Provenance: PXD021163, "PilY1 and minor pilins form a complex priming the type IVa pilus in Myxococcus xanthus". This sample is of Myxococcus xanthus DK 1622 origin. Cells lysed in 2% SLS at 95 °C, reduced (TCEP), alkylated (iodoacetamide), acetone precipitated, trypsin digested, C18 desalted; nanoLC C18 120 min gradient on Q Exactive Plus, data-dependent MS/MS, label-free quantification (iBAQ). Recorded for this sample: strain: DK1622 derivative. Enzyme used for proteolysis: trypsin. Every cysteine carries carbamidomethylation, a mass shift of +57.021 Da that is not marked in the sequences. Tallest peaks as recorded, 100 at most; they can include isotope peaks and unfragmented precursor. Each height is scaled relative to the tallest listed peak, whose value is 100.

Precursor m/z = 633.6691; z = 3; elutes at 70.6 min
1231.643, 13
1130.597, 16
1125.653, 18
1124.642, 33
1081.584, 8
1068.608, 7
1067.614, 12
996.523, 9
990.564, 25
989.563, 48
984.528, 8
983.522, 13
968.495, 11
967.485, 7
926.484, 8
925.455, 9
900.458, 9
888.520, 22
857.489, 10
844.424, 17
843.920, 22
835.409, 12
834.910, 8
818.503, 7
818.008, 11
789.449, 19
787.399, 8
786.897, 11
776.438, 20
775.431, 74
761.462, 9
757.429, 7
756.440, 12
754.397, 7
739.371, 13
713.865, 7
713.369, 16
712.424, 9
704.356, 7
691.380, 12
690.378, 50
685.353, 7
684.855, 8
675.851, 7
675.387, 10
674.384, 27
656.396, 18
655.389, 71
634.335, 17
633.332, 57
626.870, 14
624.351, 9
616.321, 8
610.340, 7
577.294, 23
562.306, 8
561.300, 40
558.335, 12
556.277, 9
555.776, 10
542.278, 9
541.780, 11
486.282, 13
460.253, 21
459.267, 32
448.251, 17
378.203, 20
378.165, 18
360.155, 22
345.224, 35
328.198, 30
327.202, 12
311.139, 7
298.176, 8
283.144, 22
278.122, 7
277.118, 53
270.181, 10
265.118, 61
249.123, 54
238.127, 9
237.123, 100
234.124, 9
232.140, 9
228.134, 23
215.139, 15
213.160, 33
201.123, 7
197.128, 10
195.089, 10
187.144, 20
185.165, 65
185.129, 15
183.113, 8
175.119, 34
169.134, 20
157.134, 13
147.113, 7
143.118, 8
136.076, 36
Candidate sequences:
1. VLNFGHTFGHVLESVSR, probability 99%
Mods: none
Molecular formula: C86H131N25O24
Theoretical neutral mass: 1897.9799 Da
Share of listed intensity explained: 25%
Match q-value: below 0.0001
Source protein: 3-dehydroquinate synthase (MXAN_3521, Q1D6K8)
Position in protein: 198-214
Taxon: Myxococcus xanthus
Ion assignments:
| m/z | ion |
|---|---|
| 175.119 | y1 |
| 185.165 | a2 |
| 213.160 | b2 |
| 327.202 | b3 |
| 448.251 | y4 |
| 555.776 | b10++ |
| 556.277 | b10++ isotope |
| 577.294 | y5 |
| 616.321 | y11++ |
| 675.851 | y12-H2O++ |
| 684.855 | y12++ |
| 685.353 | y12++ isotope |
| 690.378 | y6 |
| 691.380 | y6 isotope |
| 704.356 | y13-H2O++ |
| 713.369 | y13++ |
| 713.865 | y13++ isotope |
| 786.897 | y14++ |
| 787.399 | y14++ isotope |
| 789.449 | y7 |
| 834.910 | y15-H2O++ |
| 835.409 | y15-NH3++ |
| 843.920 | y15++ |
| 844.424 | y15++ isotope |
| 900.458 | y16++ |
| 983.522 | y9 |
| 984.528 | y9 isotope |
| 1130.597 | y10 |
| 1231.643 | y11 |
Apparently also in the isolation window: TYLVGIKGPLTTPVGGGIR/3 at m/z 633.71, with b2 265.118, y3 345.224, b3 378.203, y5 459.267, y6 558.335, y7 655.389, y8 756.440, y9 857.489, y11 1067.614, y12 1124.642